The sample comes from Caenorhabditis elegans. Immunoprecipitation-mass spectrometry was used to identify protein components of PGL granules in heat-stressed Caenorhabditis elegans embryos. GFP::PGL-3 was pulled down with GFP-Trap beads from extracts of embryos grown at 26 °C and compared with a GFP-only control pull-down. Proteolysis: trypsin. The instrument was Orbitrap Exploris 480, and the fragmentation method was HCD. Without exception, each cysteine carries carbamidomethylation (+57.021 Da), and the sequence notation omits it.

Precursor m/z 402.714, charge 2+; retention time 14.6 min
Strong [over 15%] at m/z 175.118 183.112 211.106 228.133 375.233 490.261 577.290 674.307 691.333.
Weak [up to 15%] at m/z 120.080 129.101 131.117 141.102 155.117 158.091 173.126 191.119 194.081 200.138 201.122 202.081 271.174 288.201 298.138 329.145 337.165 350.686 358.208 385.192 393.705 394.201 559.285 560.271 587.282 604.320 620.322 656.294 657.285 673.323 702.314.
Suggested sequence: LNSDSLR
P(correct): 99%
Alternative assignments: none
Elemental formula: C32H57N11O13
Share of listed intensity explained: 90%
Protein match: Uncharacterized protein R05D3.9 (R05D3.9/R05D3.10, P34542)
Location: 248-254
Protein's organism: Caenorhabditis elegans
Peak labels: 158.09 -> y(1)-NH3 | 173.13 -> internal SL-CO | 175.12 -> y(1) | 183.11 -> internal SL-H2O | 200.14 -> a(2) | 201.12 -> internal SL | 202.08 -> internal NS | 211.11 -> b(2)-NH3 | 228.13 -> b(2) | 271.17 -> y(2)-NH3 | 288.20 -> y(2) | 298.14 -> b(3)-NH3 | 337.17 -> y(6)-H2O 2+ | 358.21 -> y(3)-NH3 | 375.23 -> y(3) | 393.71 -> precursor-H2O 2+ | 394.20 -> precursor-NH3 2+ | 490.26 -> y(4) | 559.29 -> y(5)-H2O | 577.29 -> y(5) | 673.32 -> y(6)-H2O | 674.31 -> y(6)-NH3 | 691.33 -> y(6)